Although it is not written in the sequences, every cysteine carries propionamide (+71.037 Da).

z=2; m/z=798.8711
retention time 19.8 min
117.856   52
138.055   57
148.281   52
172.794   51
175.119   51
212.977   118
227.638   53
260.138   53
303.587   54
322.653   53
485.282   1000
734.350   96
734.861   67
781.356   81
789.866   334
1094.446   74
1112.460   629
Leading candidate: ERGPGEGAGEGDPVGGR, tentative
Fragment assignments:
117.856   52 (unassigned)
138.055   57 (unassigned)
148.281   52 (unassigned)
172.794   51 (unassigned)
175.119   51 (y1)
212.977   118 (unassigned)
227.638   53 (unassigned)
260.138   53 (unassigned)
303.587   54 (unassigned)
322.653   53 (unassigned)
485.282   1000 (y5)
734.350   96 (y16++)
734.861   67 (unassigned)
781.356   81 (unassigned)
789.866   334 (precursor-H2O++)
1094.446   74 (b12-H2O)
1112.460   629 (b12)

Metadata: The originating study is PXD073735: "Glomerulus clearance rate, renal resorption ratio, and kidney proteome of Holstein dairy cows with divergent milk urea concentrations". Sample origin: Bos taurus. Peptides were produced with trypsin as the protease. Spectra from Q Exactive HF.